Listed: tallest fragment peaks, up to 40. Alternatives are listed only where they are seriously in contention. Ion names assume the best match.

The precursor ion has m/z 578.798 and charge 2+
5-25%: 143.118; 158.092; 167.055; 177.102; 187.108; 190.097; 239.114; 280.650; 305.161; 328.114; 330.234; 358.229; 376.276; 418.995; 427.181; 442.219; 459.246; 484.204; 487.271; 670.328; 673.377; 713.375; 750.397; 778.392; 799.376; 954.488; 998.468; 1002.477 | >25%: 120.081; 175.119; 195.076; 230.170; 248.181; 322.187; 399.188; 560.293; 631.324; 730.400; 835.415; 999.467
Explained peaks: 175.119 [y_1], 322.187 [y_2], 670.328 [y_6], 799.376 [y_7], 358.229 [b_1], 487.271 [b_2], 631.324 [b_4], 778.392 [b_5], 835.415 [b_6], 158.092 [y_1-NH3], 305.161 [y_2-NH3], 330.234 [a_1], 750.397 [a_5], 120.081 [imm(F)], 230.170 [intact tag]
Peptide matches:
* [+229.1629]-QESGFGFR (0.90)
Modifications: a TMT 6/10/11-plex tag on the N-terminus | Calculated mass: 1155.5876 Da | Explained intensity: 40%

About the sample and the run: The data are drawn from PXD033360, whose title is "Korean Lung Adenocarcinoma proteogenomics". This sample is of Homo sapiens origin. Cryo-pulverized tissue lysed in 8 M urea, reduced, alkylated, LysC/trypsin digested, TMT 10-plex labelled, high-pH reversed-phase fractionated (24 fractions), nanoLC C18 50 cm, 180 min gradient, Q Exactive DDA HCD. Experimental condition: material: lung tissue; clinical group: never-smoker lung adenocarcinoma without EGFR or ALK alteration; extract: tryptic peptides, high-pH reversed-phase fraction, global proteome; fraction: 10. Protein cleavage by trypsin. Fragment spectra were generated by HCD and measured on Q Exactive.